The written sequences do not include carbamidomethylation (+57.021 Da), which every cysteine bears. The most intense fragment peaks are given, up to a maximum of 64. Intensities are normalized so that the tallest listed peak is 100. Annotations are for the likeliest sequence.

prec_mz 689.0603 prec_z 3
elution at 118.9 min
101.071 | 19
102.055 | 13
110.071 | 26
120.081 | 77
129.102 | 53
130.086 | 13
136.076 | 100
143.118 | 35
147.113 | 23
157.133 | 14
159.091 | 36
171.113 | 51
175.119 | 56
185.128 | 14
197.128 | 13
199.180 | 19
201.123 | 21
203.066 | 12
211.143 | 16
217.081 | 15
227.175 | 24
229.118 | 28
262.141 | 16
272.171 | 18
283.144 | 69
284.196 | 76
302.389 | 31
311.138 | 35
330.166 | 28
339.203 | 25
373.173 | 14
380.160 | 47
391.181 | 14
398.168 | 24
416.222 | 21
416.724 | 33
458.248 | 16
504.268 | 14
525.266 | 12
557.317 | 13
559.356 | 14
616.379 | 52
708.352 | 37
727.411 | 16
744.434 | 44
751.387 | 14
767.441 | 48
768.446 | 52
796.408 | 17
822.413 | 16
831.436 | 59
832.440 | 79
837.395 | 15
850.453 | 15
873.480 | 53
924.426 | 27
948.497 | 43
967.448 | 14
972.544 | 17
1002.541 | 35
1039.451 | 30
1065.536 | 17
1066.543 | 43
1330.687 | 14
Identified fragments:
y1 175.119
y5 559.356
y6 616.379
y7 744.434
y8 873.480
y9 972.544
y13 1330.687
b2 171.113
b3 284.196
y7-NH3 727.411
a2 143.118
internal PLQ 339.203
internal PLQGE 525.266
imm(Q) 101.071
imm(E) 102.055
Ranking:
- AVLLPLQGETAVEQGGTLLR	probable, 90%
PTMs: none; Molecular formula: C91H157N25O29; Calculated mass: 2064.1579 Da; Error: +0.6 ppm; Protein's organism: Mus musculus; Observed mass: 2064.159 Da; Stretches of unproven order: A1-V2, L4-Q7, G8-A11, G16-L19

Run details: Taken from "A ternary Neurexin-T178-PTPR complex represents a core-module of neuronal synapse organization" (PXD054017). Organisms in this study: Mus musculus and Rattus norvegicus. Digestion: trypsin. Fragmentation | HCD.